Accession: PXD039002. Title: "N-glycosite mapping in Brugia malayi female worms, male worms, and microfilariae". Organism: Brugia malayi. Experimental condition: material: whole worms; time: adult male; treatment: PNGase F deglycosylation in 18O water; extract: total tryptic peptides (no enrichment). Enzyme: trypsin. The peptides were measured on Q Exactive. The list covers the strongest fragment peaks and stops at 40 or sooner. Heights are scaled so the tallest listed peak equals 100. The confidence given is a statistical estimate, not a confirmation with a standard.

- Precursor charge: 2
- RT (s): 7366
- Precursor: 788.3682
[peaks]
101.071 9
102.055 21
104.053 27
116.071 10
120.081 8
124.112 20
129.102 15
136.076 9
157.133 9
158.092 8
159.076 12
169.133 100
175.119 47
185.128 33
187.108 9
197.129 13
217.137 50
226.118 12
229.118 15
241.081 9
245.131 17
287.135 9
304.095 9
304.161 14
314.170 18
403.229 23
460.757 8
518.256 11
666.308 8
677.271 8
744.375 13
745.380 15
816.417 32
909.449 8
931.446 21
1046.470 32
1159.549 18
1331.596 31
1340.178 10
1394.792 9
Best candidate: LMGDLDDAQVDVER (confidence 99%)
Formula: C64H106N18O26S; Precursor error: -1.8 ppm; Bonds covered: 10 of 13; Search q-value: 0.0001; Measured neutral mass: 1574.722 Da; Order taken from the database: L1-M2, G3-D4, Q9-V10
What each peak is: 217.137: a2+; 175.119: y1+; 1046.470: y9+; 816.417: y7+; 1331.596: y12+; 104.053: immonium M; 403.229: y3+; 102.055: immonium E; 931.446: y8+; 1159.549: y10+; 314.170: VDV internal; 245.131: b2+; 229.118: DL internal; 745.380: y6+; 304.161: y2+; 518.256: y4+; 101.071: immonium Q; 287.135: y2-NH3+; 304.095: MGD internal; 158.092: y1-NH3+; 666.308: y12++